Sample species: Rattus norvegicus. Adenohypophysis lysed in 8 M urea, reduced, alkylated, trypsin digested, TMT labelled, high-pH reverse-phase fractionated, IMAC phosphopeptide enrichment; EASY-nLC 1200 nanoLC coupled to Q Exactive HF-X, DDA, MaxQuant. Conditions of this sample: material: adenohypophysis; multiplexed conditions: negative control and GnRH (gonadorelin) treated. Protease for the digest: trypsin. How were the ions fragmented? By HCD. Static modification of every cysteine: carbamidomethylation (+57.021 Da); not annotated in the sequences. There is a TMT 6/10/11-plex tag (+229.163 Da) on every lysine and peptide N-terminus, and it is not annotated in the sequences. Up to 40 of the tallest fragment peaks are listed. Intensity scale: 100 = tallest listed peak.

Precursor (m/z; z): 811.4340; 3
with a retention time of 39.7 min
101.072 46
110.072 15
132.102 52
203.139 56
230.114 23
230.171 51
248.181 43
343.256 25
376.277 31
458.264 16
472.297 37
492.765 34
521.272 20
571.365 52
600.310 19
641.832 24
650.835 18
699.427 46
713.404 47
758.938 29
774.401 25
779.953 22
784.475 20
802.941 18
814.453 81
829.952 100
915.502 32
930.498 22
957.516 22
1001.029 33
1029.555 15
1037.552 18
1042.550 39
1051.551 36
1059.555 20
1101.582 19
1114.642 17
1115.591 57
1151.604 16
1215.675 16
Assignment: IEVQDTSGGTTALRPSASTQAL
How sure: secure, 99%
Mods: only the fixed ones; Formula: C99[13C]4H175N28[15N]O38; Calculated monoisotopic mass: 2431.2757 Da; Error: +1.8 ppm; Intensity explained: 66%; Backbone bonds with an ion: 15 of 21; Measured neutral mass: 2431.280 Da; Peptide ends: one end was not made by the enzyme; Residues whose order the peaks leave open: S7-G8, G9-T10, T11-L13, P15-A17
Fragment ions:
101.072 46 imm Q
110.072 15 unknown
132.102 52 y_1
203.139 56 y_2
230.114 23 internal TQ
230.171 51 whole tag
248.181 43 unknown
343.256 25 b_1
376.277 31 unknown
458.264 16 unknown
472.297 37 b_2
492.765 34 unknown
521.272 20 unknown
571.365 52 b_3
600.310 19 unknown
641.832 24 unknown
650.835 18 unknown
699.427 46 b_4
713.404 47 unknown
758.938 29 unknown
774.401 25 y_8
779.953 22 unknown
784.475 20 unknown
802.941 18 unknown
814.453 81 b_5
829.952 100 b_14^2+
915.502 32 b_6
930.498 22 y_9
957.516 22 b_17^2+
1001.029 33 b_18^2+
1029.555 15 unknown
1037.552 18 unknown
1042.550 39 b_19-18^2+
1051.551 36 b_19^2+
1059.555 20 b_8
1101.582 19 unknown
1114.642 17 unknown
1115.591 57 b_20^2+
1151.604 16 unknown
1215.675 16 y_12